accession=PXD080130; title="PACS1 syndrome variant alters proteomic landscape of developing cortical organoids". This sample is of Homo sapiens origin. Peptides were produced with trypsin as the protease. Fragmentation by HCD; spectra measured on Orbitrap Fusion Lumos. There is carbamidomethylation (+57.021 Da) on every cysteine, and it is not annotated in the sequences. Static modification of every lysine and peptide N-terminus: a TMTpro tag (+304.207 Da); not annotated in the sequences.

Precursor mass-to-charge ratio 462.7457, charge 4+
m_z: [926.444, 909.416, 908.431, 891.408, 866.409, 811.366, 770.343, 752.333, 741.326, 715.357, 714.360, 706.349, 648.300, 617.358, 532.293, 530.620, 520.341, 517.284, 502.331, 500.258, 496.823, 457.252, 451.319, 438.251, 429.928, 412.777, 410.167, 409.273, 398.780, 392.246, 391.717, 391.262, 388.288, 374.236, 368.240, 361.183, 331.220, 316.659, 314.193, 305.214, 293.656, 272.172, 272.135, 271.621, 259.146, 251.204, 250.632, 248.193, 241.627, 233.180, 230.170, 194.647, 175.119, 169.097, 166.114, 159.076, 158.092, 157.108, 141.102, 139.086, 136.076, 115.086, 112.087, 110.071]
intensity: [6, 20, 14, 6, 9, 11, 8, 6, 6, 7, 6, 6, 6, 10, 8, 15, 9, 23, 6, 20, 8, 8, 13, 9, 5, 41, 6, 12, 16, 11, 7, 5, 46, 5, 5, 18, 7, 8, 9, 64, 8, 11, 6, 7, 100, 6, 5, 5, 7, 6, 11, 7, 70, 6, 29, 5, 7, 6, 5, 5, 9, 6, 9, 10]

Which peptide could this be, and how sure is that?
SKPAGS[Phospho]DGERR (98%)

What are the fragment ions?
112.087: immonium R-17; 141.102: internal PA-28; 157.108: y1-18; 158.092: y1-17; 166.114: y2^2; 169.097: internal PA; 175.119: y1; 250.632: y4-17^2; 259.146: y4^2; 305.214: cleaved tag; 314.193: y2-17; 316.659: y5^2; 331.220: y2; 392.246: b1; 412.777: b2^2; 438.251: precursor-98^4; 496.823: b4^2; 500.258: y4-17; 517.284: y4; 617.358: b7-98^2; 926.444: y9-98